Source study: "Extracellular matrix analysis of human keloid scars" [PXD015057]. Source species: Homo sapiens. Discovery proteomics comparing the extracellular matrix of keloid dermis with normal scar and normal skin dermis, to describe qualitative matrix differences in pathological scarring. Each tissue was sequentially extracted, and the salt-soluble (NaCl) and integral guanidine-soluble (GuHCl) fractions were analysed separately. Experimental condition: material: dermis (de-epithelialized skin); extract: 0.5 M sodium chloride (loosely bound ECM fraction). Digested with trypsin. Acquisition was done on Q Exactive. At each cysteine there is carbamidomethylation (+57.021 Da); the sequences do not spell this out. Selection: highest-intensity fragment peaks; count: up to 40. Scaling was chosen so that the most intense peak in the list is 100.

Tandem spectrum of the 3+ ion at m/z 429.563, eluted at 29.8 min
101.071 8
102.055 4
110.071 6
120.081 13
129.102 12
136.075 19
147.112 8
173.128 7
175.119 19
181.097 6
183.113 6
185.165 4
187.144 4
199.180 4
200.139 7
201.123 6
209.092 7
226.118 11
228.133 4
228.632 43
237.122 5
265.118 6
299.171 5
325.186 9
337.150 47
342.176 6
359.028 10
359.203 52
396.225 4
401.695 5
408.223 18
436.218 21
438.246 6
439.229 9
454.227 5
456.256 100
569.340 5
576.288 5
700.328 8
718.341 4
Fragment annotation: y1 +R at 175.119, y3 +PS at 359.203, y4 +P at 456.256, y4 2+ at 228.632, y5 +L at 569.340, b4 at 454.227, b6 +YT at 718.341, y3-NH3 at 342.176, y4-H2O at 438.246, y4-NH3 at 439.229, y7-H2O 2+ at 408.223, b2-H2O at 209.092, b3-H2O at 337.150, b4-H2O at 436.218, b6-H2O at 700.328, a1 at 102.055, internal-QV-CO at 200.139, internal-PQ at 226.118, internal-QV at 228.133, internal-YT-CO at 237.122, internal-YT at 265.118, internal-PQV at 325.186, imm Q at 101.071, imm Y at 136.075
Ranking: {"EPQVYTLPPSR": "99%"}
PTMs: none
Monoisotopic mass: 1285.6667 Da
Matched intensity: 80%
Bond coverage: 5 of 10